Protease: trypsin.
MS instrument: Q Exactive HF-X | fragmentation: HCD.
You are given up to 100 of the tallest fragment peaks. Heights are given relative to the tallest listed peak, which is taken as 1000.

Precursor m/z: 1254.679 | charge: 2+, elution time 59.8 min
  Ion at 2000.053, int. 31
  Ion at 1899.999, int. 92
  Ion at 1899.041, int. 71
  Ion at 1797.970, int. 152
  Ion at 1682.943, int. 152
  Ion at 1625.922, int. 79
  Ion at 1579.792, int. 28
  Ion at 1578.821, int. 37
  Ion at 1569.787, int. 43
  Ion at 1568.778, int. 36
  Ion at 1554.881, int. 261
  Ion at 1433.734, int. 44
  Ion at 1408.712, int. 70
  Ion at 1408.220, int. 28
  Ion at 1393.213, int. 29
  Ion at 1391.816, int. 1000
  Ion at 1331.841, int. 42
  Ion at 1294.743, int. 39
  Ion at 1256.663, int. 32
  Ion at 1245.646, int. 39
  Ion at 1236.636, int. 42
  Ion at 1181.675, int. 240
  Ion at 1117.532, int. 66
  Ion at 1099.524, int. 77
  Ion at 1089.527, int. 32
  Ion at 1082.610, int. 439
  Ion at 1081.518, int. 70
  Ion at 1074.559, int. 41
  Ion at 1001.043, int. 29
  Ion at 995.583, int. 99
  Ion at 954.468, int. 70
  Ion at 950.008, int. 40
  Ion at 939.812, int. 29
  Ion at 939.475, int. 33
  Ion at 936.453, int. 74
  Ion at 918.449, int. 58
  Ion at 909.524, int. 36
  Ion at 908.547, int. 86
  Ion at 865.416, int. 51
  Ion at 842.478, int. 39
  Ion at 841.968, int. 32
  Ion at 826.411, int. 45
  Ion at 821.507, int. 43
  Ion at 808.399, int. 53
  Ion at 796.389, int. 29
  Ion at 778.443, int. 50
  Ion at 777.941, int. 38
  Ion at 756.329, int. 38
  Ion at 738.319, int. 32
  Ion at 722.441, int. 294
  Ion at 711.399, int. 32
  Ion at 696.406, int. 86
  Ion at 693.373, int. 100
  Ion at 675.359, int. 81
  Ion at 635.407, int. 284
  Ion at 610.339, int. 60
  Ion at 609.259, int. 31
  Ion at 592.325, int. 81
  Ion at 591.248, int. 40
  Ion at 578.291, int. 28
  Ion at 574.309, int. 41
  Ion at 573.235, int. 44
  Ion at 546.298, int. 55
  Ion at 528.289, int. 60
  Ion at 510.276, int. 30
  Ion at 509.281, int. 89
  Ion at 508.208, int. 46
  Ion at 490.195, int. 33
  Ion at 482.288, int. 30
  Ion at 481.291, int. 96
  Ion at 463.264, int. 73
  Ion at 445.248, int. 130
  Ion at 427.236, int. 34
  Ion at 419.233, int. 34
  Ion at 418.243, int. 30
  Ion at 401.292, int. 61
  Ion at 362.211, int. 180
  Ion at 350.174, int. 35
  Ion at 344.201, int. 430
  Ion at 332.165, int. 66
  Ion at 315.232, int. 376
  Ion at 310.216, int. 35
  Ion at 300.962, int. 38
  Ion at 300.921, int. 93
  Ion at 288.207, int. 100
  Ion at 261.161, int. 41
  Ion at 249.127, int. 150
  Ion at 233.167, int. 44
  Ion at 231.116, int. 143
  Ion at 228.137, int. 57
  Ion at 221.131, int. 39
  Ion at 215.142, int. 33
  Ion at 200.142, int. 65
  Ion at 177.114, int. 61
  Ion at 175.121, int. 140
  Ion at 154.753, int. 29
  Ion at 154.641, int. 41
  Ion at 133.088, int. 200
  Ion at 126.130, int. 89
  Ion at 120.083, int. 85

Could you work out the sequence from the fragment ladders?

The precursor at m/z 1254.679, charge 2+, has a neutral mass of 2507.343 Da.

y-ion series, C-terminus onward, starting at 19.018 (water plus a proton):
y1 175.121: +156.103 = R
y2 288.207: +113.086 = L/I
y3 401.292: +113.085 = L/I
y5 635.407: +234.115 = a gap (could be A + Y, or F + S, or H + P, in either order)
y6 722.441: +87.034 = S
y7 821.507: +99.066 = V
y8 908.547: +87.040 = S
y9 995.583: +87.036 = S
y10 1082.610: +87.027 = S
y11 1181.675: +99.065 = V
y13 1391.816: +210.141 = a gap (could be L/I + P, in either order)
y14 1554.881: +163.065 = Y
y15 1625.922: +71.041 = A
y16 1682.943: +57.021 = G
y17 1797.970: +115.027 = tentatively D
y19 2000.053: +202.083 = a gap (could be A + M, or C + V, or T + T, in either order)
How far from the last y ion to MH+? 508.30 = a gap of unknown composition

b series, N-terminal residue first, counted from a proton (1.007):
b2 249.127: +248.120 = a gap (could be F + T, in either order)
b3 362.211: +113.084 = L/I
b4 509.281: +147.070 = F
b(n) 826.411: +317.130 = a gap (could be M + W, in either order)
b(n) 954.468: +128.057 = a gap (could be Q, or A + G, in either order)
b(n) 1117.532: +163.064 = Y

That gives <248.120>LF<202.083><115.027>GAY<210.141>VSSSVS<234.115>LLR; these steps do not settle the rest. Any L could be I.

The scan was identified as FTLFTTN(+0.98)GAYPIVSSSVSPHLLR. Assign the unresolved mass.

248.120: FT, 248.116 by calculation
202.083: TT, 202.095 by calculation
115.027: N(+0.98), 115.027 by calculation
210.141: PI, 210.137 by calculation
234.115: PH, 234.112 by calculation
Whole peptide: calculated 2507.306 Da, measured 2507.343.

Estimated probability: 99%
Interpreted peaks: 1391.816 y13 | 1082.610 y10 | 344.201 b3-H2O | 722.441 y6 | 635.407 y5 | 1554.881 y14 | 1181.675 y11 | 362.211 b3 | 1682.943 y16 | 1797.970 y17 | 249.127 b2 | 231.116 b2-H2O | 175.121 y1 | 445.248 int AYPI | 693.373 b6-H2O | 288.207 y2 | 995.583 y9 | 509.281 b4 | 908.547 y8 | 696.406 y13++ | 120.083 immonium F | 592.325 b5-H2O | 1625.922 y15 | 1099.524 b10-H2O | 936.453 b9-H2O | 463.264 int TLFT | 954.468 b9 | 1117.532 b10 | 332.165 int AYP | 401.292 y3 | 808.399 b7-H2O | 865.416 b8-H2O | 778.443 y14++ isotope | 826.411 b7 | 233.167 int LF-CO | 821.507 y7 | 261.161 int LF | 950.008 y18++ | 221.131 a2 | 777.941 y14++ | 310.216 int PIV | 350.174 int FTT | 215.142 int TL | 841.968 y16++ | 2000.053 y19